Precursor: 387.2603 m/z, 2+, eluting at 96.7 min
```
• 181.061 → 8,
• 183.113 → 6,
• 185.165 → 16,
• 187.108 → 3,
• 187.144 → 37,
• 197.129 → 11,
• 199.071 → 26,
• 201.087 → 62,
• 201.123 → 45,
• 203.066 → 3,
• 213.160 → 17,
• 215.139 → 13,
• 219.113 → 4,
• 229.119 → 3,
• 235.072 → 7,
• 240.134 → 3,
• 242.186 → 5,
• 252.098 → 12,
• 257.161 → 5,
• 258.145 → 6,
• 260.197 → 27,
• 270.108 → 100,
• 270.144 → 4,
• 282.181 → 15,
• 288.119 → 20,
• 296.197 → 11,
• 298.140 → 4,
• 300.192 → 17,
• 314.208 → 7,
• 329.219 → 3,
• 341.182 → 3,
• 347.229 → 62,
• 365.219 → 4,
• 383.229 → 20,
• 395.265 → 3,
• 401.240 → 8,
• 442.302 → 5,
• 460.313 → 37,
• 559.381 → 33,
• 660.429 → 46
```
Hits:
1) ITVISLK	high
Modified residues: none | Theoretical neutral mass: 772.5058 Da | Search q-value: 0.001 | Protein match: Uncharacterized protein (CT1184, Q8KD70) | Position in protein: 247-253 | Measured neutral mass: 772.506 Da
Fragment ions: 260.197 (y2), 347.229 (y3), 460.313 (y4), 559.381 (y5), 660.429 (y6), 215.139 (b2), 314.208 (b3), 242.186 (y2-H2O), 329.219 (y3-H2O), 442.302 (y4-H2O), 197.129 (b2-H2O), 296.197 (b3-H2O), 187.144 (a2), 183.113 (int TV-H2O), 185.165 (int VI-CO), 201.123 (int TV), 213.160 (int VI), 282.181 (int VIS-H2O), 300.192 (int VIS), 401.240 (int TVIS)

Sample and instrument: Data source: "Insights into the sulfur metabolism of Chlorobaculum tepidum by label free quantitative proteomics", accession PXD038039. The analysed material came from Chlorobaculum tepidum TLS. Conditions of this sample: material: whole cell lysate; time: 40 hours post incubation. Protease used: trypsin. Peptides were fragmented with HCD.